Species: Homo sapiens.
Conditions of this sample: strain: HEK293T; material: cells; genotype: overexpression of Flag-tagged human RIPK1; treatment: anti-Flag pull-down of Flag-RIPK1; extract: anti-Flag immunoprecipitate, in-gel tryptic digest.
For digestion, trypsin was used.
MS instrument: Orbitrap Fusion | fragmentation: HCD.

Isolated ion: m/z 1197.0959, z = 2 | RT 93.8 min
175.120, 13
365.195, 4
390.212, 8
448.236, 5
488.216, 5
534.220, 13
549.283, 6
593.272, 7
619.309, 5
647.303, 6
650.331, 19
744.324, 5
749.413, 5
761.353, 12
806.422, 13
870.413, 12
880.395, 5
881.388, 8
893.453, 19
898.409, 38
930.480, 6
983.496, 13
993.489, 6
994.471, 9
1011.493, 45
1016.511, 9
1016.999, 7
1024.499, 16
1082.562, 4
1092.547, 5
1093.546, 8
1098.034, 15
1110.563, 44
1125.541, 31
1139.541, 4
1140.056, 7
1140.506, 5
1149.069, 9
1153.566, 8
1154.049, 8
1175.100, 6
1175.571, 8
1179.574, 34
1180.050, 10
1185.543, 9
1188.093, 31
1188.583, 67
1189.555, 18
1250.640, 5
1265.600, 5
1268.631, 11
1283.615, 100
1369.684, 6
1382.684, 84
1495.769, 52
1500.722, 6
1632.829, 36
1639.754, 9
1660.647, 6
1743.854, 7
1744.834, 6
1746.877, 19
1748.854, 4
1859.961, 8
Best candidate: PTYGDLNHLVSATMSGVTTC[Carbamidomethyl]LR
Confidence in the match: high, 98%
Mods: carbamidomethylation on C20; Mass error: +10.7 ppm; Neutral mass: 2392.177 Da; Cleavage: one end was not made by the enzyme
Interpreted peaks:
m/z 1283.615: y12
m/z 1382.684: y13
m/z 1188.583: precursor-NH3++
m/z 1495.769: y14
m/z 1011.493: b9
m/z 1110.563: b10
m/z 898.409: b8
m/z 1632.829: y15
m/z 1179.574: b11-H2O
m/z 1188.093: precursor-H2O++
m/z 1125.541: y10
m/z 1746.877: y16
m/z 893.453: y8
m/z 650.331: y5
m/z 1024.499: y9
m/z 1098.034: y20++
m/z 534.220: b5
m/z 806.422: y7
m/z 175.120: y1
m/z 983.496: a9
m/z 870.413: a8
m/z 761.353: b7
m/z 1268.631: b12
m/z 1016.511: y19++
m/z 994.471: b9-NH3
m/z 1093.546: b10-NH3
m/z 1859.961: y17
m/z 881.388: b8-NH3
m/z 1743.854: b17
m/z 1140.056: y21-NH3++
m/z 549.283: y4
m/z 647.303: b6
m/z 930.480: y17++
m/z 1500.722: b14
m/z 993.489: b9-H2O
m/z 1369.684: b13
m/z 744.324: b7-NH3
m/z 448.236: y3
m/z 619.309: a6
m/z 1092.547: b10-H2O
m/z 1265.600: y12-H2O
m/z 880.395: b8-H2O
m/z 1082.562: a10
m/z 365.195: internal LNH